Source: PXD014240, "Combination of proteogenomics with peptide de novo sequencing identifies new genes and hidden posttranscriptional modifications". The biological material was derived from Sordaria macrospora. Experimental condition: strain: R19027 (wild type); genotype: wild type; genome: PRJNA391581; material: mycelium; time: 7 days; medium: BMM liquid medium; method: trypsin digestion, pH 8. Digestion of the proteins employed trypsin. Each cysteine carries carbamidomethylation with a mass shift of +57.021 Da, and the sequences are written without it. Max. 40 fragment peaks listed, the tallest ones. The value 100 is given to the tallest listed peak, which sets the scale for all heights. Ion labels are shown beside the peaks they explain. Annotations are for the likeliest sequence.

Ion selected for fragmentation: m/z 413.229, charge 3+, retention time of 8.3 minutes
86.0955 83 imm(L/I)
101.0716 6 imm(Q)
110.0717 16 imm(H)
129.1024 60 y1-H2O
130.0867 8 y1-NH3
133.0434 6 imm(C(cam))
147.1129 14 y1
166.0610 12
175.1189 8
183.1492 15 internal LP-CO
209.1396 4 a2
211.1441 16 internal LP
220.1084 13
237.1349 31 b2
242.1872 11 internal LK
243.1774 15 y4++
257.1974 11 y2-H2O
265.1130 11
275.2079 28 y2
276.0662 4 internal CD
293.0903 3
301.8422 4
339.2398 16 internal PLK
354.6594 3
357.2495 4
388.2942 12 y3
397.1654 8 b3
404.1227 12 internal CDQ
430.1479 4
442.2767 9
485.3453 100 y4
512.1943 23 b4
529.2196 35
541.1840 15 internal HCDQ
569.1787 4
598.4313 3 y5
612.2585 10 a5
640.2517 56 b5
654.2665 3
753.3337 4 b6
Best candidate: VHCDQLPLKK
Assignment confidence: near certain, 99%
Not ruled out: n/a
Monoisotopic mass: 1236.6649 Da
Matched intensity: 84%
Backbone bonds with an ion: 8 of 9
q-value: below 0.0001
Source protein: RNB domain-containing protein (SMACR_07544, A0A8S8ZWR5)
Precursor neutral mass: 1236.665 Da
Order taken from the database: V1-H2